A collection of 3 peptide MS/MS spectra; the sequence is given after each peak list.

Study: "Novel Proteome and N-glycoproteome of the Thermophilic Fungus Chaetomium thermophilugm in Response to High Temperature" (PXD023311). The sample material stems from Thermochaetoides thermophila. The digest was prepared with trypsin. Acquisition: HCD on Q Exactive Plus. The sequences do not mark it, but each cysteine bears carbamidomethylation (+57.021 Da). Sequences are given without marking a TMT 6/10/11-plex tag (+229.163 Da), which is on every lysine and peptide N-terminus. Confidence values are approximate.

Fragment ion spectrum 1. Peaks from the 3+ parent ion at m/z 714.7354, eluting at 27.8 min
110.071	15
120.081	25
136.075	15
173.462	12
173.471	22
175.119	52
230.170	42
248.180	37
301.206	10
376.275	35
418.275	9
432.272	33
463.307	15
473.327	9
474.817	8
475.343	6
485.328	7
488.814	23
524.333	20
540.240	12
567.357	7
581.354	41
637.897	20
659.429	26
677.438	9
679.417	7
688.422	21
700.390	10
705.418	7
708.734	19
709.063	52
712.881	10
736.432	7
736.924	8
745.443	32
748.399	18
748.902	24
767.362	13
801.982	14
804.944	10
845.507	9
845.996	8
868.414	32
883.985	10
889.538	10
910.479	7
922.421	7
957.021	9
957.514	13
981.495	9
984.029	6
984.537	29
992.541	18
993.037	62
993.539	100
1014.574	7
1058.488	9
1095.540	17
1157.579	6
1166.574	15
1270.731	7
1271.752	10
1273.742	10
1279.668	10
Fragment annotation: y1 at 175.119, y4 at 540.240, y6 at 767.362, y7 at 868.414, y8 at 981.495, y9 at 1095.540, y10 at 1166.574, y11 at 1279.668, b3(2+) at 432.272, b4(2+) at 488.814, b5(2+) at 524.333, b6(2+) at 581.354, b7(2+) at 637.897, b8(2+) at 688.422, b9(2+) at 745.443, b10(2+) at 801.982, b11(2+) at 845.507, b13(2+) at 984.537, b8-18(2+) at 679.417, b9-18(2+) at 736.432, b9-17(2+) at 736.924, parent-18(3+) at 708.734, parent-17(3+) at 709.063, immonium F at 120.081, immonium Y at 136.075, cleaved tag at 230.170
Top candidate: FKELANLTNISYDR
Estimated probability: 99%
Calculated mass: 2141.1886 Da
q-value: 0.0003

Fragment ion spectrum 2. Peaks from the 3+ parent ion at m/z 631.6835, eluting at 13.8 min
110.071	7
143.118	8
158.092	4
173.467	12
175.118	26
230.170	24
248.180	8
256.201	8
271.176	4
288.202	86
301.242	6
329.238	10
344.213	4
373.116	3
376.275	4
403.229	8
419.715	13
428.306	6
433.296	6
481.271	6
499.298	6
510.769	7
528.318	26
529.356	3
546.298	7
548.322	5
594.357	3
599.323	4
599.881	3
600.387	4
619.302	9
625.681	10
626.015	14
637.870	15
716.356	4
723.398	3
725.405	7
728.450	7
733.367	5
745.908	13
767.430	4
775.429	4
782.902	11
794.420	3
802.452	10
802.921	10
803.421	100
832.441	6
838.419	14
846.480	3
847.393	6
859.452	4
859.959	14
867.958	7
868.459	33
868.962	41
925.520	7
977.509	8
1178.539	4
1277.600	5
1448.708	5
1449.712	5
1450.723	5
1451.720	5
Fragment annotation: y1 at 175.118, y2 at 288.202, y3 at 403.229, y5 at 619.302, y7(2+) at 546.298, y11(2+) at 733.367, y12(2+) at 782.902, b1 at 329.238, b2 at 428.306, b3 at 529.356, b4 at 600.387, b6 at 802.452, b8(2+) at 637.870, b10(2+) at 745.908, b11(2+) at 803.421, b12(2+) at 859.959, y1-17 at 158.092, y2-17 at 271.176, y11-17 at 1448.708, b11-18(2+) at 794.420, a1 at 301.242, parent-18(3+) at 625.681, cleaved tag at 230.170, parent-18(3+)+i at 626.015, y11-17+i at 1449.712, y11-17+2i at 1450.723, y11-17+3i at 1451.720
Top candidate: VVTASDKDTDDLR
Estimated probability: 90%
Calculated mass: 1892.0257 Da
Probable second peptide in the scan: NHLEDLSISRPVQR, 3+, precursor 631.69. Ions: b2 at 481.271, y4 at 499.298, b3 at 594.357, b4 at 723.398, b5 at 838.419

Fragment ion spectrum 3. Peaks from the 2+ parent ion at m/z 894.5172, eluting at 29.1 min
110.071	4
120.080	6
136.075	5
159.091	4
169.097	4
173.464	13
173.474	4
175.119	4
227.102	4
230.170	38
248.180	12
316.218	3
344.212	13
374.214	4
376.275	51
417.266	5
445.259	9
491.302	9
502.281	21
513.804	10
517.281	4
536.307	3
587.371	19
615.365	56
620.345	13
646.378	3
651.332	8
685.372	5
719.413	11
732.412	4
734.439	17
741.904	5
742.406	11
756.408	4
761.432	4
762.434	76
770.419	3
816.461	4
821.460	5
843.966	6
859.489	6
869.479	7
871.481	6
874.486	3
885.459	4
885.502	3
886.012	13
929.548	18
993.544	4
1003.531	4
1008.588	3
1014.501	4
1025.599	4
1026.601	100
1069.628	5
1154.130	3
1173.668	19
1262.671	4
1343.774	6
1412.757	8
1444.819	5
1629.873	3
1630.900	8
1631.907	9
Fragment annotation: y1 at 376.275, y2 at 491.302, y3 at 620.345, y4 at 719.413, y6 at 929.548, y7 at 1026.601, y7(2+) at 513.804, y8 at 1173.668, y10 at 1343.774, y11 at 1444.819, b1 at 344.212, b2 at 445.259, b3 at 502.281, b4 at 615.365, b5 at 762.434, b6 at 859.489, b8 at 1069.628, b11 at 1412.757, y7-18 at 1008.588, a1 at 316.218, a2 at 417.266, a4 at 587.371, a5 at 734.439, parent-17(2+) at 886.012, int PPLVE at 536.307, int PPLVED at 651.332, immonium F at 120.080, cleaved tag at 230.170
Top candidate: NTGLFPPLVEDK
Estimated probability: 99%
Calculated mass: 1787.0235 Da
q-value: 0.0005